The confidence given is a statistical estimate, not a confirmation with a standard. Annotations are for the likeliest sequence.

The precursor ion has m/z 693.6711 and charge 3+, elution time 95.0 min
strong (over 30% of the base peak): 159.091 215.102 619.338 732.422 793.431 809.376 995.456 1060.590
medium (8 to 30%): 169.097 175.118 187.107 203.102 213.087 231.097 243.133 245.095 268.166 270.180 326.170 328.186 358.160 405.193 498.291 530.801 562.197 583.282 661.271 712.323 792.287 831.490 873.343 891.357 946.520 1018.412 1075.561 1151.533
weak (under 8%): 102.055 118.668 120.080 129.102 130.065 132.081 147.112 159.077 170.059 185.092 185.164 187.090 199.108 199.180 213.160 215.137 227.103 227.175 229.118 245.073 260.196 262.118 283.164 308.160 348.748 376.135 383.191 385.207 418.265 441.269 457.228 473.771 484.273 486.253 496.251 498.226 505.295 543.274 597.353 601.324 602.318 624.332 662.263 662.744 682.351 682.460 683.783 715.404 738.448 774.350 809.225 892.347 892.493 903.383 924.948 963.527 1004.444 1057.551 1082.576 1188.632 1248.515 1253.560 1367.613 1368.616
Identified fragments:
147.112: y1 +K
260.196: y2 +I
418.265: y4 +GT
505.295: y5 +S
619.338: y6 +N
732.422: y7 +L
831.490: y8 +V
946.520: y9 +D
1075.561: y10 +E
1188.632: y11 +L
924.948: y17(2+)
231.097: b2 +TE
792.287: b7
891.357: b8 +V
1004.444: b9 +L
1248.515: b11 +ED
129.102: y1-H2O
601.324: y6-H2O
602.318: y6-NH3
715.404: y7-NH3
1057.551: y10-H2O
213.087: b2-H2O
873.343: b8-H2O
203.102: a2
358.160: int LED
376.135: int PMM[Oxidation]
457.228: int VLED
562.197: int PMM[Oxidation]GE
661.271: int PMM[Oxidation]GEV
102.055: Imm-E
Peptide call: TEPMM[Oxidation]GEVLEDVLNSGTIK - weak, 55%; TEPM[Oxidation]MGEVLEDVLNSGTIK - weak, 45%
The site of the modification is ambiguous.
Observed mass: 2077.991 Da
Looks chimeric with: DVIIGVLDTGVWPESASYR (3+), giving y1 175.118, b2 215.102, b3 328.186, b4 441.269, y4 496.251, b5 498.291, y5 583.282, y6 712.323, y7 809.376, y8 995.456, y12 1367.613

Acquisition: The biological material was derived from Marchantia polymorpha. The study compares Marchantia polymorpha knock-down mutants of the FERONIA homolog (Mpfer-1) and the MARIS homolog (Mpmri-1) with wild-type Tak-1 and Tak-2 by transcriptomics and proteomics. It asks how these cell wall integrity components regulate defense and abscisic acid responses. Recorded for this sample: run type: fraction series; material: thallus with rhizoids; pooled conditions: Tak-1, Tak-2, Mpfer-1, Mpmri-1; extract: strong cation exchange fractionation; fraction: SCX fraction 6. Protein digestion was performed with trypsin. Acquisition details: instrument Q Exactive Plus, fragmentation HCD.